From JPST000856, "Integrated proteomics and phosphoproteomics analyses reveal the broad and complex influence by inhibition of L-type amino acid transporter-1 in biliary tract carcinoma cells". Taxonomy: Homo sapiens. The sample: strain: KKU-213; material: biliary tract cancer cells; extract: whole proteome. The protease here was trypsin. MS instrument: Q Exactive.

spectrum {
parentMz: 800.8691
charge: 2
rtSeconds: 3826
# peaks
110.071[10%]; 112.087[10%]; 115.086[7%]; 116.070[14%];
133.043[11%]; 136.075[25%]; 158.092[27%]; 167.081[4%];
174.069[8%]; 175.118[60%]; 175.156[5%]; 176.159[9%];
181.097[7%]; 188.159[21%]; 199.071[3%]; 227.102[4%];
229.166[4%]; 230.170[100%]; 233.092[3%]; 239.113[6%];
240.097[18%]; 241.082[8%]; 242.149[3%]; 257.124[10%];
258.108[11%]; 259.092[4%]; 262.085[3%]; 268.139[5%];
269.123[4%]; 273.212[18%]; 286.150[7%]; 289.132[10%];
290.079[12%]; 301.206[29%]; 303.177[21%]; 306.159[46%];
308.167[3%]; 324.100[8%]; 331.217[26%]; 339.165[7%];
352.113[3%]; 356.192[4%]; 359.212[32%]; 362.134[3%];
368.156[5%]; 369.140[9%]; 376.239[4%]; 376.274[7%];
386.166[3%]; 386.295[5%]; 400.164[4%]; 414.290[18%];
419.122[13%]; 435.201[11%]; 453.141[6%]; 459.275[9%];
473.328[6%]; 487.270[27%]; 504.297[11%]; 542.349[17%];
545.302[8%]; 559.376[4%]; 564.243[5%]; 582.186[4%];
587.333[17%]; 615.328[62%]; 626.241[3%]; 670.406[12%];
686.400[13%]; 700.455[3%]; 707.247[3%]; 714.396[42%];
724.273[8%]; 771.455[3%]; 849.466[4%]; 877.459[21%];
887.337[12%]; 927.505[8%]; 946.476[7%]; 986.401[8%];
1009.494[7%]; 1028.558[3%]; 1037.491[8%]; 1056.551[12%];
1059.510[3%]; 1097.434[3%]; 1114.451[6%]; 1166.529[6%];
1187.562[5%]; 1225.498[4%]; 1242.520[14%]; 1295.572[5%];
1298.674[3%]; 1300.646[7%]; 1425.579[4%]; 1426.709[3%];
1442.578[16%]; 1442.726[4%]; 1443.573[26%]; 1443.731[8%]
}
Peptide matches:
1. (+229.16)-EQQVYC(+57.02)EEMR (99%)
Mods: a TMT 6/10/11-plex tag on the N-terminus and carbamidomethylation on C6; Chemical formula: C63[13C]4H106N17[15N]O23S2; Precursor error: +0.8 ppm; Backbone bonds with an ion: 9 of 9; Observed mass: 1599.724 Da
Fragment ions: 112.09 (imm(R-NH3)), 133.04 (imm(C(cam))), 136.08 (imm(Y)), 158.09 (y1-NH3), 175.12 (y1), 230.17 (cleaved tag), 241.08 (int. EE-H2O), 257.12 (int. QQ), 259.09 (int. EE), 262.09 (int. C(+57.02)E-CO), 289.13 (y2-NH3), 290.08 (int. C(+57.02)E), 306.16 (y2), 324.10 (int. YC(+57.02)), 331.22 (a1), 356.19 (int. QQV), 359.21 (b1), 419.12 (int. C(+57.02)EE), 435.20 (y3), 453.14 (int. YC(+57.02)E), 459.28 (a2), 487.27 (b2), 564.24 (y4), 582.19 (int. YC(+57.02)EE), 587.33 (a3), 615.33 (b3), 686.40 (a4), 707.25 (y5-NH3), 714.40 (b4), 724.27 (y5), 849.47 (a5), 877.46 (b5), 887.34 (y6), 986.40 (y7), 1009.49 (a6), 1037.49 (b6), 1097.43 (y8-NH3), 1166.53 (b7), 1225.50 (y9-NH3), 1242.52 (y9), 1295.57 (b8)
Likely co-fragmented peptide: (+229.16)-ALQQEQEIEQR (2+), giving 303.18 (y2), 414.29 (b2), 542.35 (b3), 545.30 (y4), 670.41 (b4), 927.51 (b6), 1056.55 (b7), 1059.51 (y8), 1187.56 (y9), 1298.67 (b9), 1300.65 (y10)